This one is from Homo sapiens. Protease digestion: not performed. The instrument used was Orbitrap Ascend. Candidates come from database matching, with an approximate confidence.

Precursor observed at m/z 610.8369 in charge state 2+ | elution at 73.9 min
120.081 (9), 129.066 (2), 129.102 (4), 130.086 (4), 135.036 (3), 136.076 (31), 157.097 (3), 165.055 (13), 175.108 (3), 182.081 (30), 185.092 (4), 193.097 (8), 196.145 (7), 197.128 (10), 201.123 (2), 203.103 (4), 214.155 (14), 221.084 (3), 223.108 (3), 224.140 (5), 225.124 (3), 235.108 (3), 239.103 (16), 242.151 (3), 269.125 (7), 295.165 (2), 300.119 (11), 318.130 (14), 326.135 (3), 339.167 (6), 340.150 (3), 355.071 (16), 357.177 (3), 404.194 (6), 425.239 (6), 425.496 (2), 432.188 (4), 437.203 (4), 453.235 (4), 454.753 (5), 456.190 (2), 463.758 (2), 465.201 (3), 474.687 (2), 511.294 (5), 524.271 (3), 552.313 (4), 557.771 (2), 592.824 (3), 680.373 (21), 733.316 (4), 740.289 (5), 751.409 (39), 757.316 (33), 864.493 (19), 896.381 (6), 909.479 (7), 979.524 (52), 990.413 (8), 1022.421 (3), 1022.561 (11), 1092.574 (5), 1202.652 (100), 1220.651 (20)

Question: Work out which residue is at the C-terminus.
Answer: Tyrosine, symbol Y.

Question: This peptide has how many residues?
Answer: Residue count: 10.

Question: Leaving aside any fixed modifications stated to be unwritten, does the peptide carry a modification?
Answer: No.

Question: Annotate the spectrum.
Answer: 182.08 is y1 | 295.17 is y2 | 552.31 is y4 | 680.37 is y5 | 751.41 is y6 | 864.49 is y7 | 979.52 is y8 | 242.15 is b2 | 357.18 is b3 | 463.76 is b8^2 | 224.14 is b2-H2O | 225.12 is b2-NH3 | 339.17 is b3-H2O | 340.15 is b3-NH3 | 453.24 is b4-NH3 | 524.27 is b5-NH3 | 909.48 is b8-NH3 | 454.75 is b8-H2O^2 | 1022.56 is b9-NH3 | 511.29 is b9-H2O^2 | 214.16 is a2 | 136.08 is imm. Y

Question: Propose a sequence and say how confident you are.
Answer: QLDLAQRTLY (99%)
Another precursor seems to contribute: TTDFPGNYSGY, 2+, precursor 611.26. Ions: 203.10 is b2 | 239.10 is y2 | 318.13 is b3 | 326.14 is y3 | 465.20 is b4 | 733.32 is b7 | 757.32 is y7 | 896.38 is b8